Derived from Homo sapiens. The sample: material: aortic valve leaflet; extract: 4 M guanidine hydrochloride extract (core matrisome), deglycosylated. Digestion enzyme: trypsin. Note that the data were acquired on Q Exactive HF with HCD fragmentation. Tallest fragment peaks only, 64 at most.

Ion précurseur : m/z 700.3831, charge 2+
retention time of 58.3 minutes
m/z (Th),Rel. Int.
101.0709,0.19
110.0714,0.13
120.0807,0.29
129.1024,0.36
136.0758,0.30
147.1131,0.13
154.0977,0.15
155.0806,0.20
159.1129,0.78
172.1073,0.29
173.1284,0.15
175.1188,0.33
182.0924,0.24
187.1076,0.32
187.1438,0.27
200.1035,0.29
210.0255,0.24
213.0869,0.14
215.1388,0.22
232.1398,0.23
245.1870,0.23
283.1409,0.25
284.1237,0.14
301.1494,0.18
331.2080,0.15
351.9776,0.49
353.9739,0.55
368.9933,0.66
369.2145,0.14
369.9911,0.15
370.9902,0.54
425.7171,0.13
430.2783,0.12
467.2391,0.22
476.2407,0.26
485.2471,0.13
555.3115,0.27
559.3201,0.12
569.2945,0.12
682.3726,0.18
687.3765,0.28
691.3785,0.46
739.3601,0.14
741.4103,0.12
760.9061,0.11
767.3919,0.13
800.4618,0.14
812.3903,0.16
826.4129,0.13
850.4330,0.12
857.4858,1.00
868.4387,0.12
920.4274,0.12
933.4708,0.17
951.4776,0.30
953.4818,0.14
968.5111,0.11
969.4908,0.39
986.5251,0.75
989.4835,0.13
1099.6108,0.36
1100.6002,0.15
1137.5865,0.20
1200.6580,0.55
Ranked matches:
1) QATLEGLQEVVGR, 99%
Theoretical neutral mass: 1398.7467 Da
Precursor mass error: +3.5 ppm
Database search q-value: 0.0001
From protein: EMILIN-1 (EMILIN1, Q9Y6C2)
Position in protein: 529-541
Taxon: Homo sapiens
Order not shown by the fragments: Q1-A2
Matched peaks: [(857.4858, "y8"), (986.5251, "y9"), (1200.6580, "y11"), (691.3785, "p-H2O++"), (969.4908, "y9-NH3"), (1099.6108, "y10"), (175.1188, "y1"), (200.1035, "b2"), (172.1073, "a2"), (687.3765, "y6"), (187.1438, "int TL-CO"), (283.1409, "b3-H2O"), (182.0924, "b2-H2O"), (232.1398, "y2"), (215.1388, "int TL"), (101.0709, "a1"), (301.1494, "b3"), (331.2080, "y3"), (800.4618, "y7"), (284.1237, "b3-NH3"), (485.2471, "y9-NH3++"), (559.3201, "y5"), (430.2783, "y4"), (968.5111, "y9-H2O")]